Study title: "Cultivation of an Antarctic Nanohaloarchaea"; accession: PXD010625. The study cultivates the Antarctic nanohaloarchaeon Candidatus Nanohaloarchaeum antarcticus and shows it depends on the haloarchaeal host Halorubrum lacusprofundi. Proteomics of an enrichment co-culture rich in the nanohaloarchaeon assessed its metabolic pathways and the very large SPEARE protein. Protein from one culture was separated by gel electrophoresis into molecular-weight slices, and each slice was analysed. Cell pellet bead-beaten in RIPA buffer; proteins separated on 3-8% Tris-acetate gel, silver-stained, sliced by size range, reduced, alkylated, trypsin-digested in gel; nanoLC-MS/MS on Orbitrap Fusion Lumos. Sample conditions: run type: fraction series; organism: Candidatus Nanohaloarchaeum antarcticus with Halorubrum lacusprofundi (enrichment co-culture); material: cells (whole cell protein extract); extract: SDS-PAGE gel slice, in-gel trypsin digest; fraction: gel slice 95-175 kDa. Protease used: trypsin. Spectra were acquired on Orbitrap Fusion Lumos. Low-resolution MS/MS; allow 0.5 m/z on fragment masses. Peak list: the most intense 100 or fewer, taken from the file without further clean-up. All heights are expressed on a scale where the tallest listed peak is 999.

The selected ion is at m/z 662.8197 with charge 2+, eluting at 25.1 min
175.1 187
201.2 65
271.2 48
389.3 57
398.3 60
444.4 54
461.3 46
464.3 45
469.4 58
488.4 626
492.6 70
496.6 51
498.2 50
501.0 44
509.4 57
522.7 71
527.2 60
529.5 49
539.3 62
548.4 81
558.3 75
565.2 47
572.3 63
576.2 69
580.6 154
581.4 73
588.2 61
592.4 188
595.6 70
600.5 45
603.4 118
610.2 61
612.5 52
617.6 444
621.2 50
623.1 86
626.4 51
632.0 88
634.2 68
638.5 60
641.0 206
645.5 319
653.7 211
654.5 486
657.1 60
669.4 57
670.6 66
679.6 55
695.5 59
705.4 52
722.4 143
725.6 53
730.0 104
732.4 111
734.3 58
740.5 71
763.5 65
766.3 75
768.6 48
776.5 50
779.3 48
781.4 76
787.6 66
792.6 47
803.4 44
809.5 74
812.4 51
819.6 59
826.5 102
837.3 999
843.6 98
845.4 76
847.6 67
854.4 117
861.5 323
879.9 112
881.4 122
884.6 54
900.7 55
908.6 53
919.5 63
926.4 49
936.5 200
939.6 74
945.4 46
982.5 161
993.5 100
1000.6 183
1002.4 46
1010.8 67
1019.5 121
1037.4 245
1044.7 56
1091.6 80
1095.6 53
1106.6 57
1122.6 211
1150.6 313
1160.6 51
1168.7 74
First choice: FC[Carbamidomethyl]REEDVTLR, probability 0.99
Formula: C55H89N17O19S | Monoisotopic mass: 1323.6241 Da | Share of listed intensity explained: 39% | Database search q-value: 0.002 | Measured neutral mass: 1323.625 Da | Residues whose order the peaks leave open: F1-R3
Fragment matches: [(837.3, "b6"), (488.4, "y4"), (861.5, "y7"), (1150.6, "b9"), (1037.4, "b8"), (1122.6, "a9"), (653.7, "precursor-H2O++"), (936.5, "b7"), (175.1, "y1"), (1000.6, "y8-NH3"), (722.4, "b5"), (1019.5, "b8-H2O"), (603.4, "y5"), (732.4, "y6"), (576.2, "b4-NH3"), (389.3, "y3"), (271.2, "y2-NH3"), (565.2, "a4"), (464.3, "b3")]